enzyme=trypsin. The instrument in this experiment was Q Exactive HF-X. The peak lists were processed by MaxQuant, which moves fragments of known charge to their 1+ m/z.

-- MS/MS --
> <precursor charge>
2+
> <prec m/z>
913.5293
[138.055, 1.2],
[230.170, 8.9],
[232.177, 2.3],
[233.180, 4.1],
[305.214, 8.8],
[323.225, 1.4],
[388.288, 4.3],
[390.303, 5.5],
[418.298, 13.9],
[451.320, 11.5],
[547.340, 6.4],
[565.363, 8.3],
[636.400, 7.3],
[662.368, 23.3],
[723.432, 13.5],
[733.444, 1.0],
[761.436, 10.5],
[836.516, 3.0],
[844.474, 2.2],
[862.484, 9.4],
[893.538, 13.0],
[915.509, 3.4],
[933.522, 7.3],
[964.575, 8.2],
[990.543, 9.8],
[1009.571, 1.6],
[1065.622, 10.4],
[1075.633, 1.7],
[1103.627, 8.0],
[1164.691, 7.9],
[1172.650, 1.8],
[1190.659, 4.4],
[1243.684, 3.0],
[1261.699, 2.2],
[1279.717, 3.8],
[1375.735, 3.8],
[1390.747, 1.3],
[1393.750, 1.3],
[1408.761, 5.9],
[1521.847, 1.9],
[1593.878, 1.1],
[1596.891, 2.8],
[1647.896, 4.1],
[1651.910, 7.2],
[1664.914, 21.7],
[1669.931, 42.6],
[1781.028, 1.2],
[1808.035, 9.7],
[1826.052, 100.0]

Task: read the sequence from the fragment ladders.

Taking the precursor at m/z 913.5293 with its charge of 2+, we get a neutral mass of 1825.044 Da.

y ladder as read from the C-terminus, with water plus a proton (19.018) as the base:
y1 451.320: +432.302 = K(+304.21)
y2 565.363: +114.043 = N
y3 636.400: +71.037 = A
y4 723.432: +87.032 = S
y5 836.516: +113.084 = L/I
y6 893.538: +57.022 = G
y7 964.575: +71.037 = A
y8 1065.622: +101.047 = T
y9 1164.691: +99.069 = V
y10 1279.717: +115.026 = D
y11 1408.761: +129.044 = E
Last y ion to MH+: 417.29 = L/I with the terminal +304.21

The b-ion series, read from the N-terminus, with a start of 1.007 (one proton):
b1 418.298: +417.291 = L/I with the terminal +304.21
b2 547.340: +129.042 = E
b3 662.368: +115.028 = D
b4 761.436: +99.068 = V
b5 862.484: +101.048 = T
b6 933.522: +71.038 = A
b7 990.543: +57.021 = G
b8 1103.627: +113.084 = L/I
b9 1190.659: +87.032 = S
b10 1261.699: +71.040 = A
b11 1375.735: +114.036 = N
Gap between the last b ion and the whole peptide (MH+, less water): 432.31 = K(+304.21)

Peptide: [+304.2071]-IEDVTAGLSANK[+304.2071] | calculated mass: 1825.044 Da. The mass differences alone cannot distinguish L from I.

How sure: 99%
Peak identities:
305.214 → intact tag
390.303 → a1
418.298 → b1
451.320 → y1
547.340 → b2
565.363 → y2
636.400 → y3
662.368 → b3
723.432 → y4
733.444 → a4
761.436 → b4
836.516 → y5
844.474 → b5-H2O
862.484 → b5
893.538 → y6
915.509 → b6-H2O
933.522 → b6
964.575 → y7
990.543 → b7
1065.622 → y8
1075.633 → a8
1103.627 → b8
1164.691 → y9
1172.650 → b9-H2O
1190.659 → b9
1243.684 → b10-H2O
1261.699 → b10
1279.717 → y10
1375.735 → b11
1390.747 → y11-H2O
1408.761 → y11
1826.052 → precursor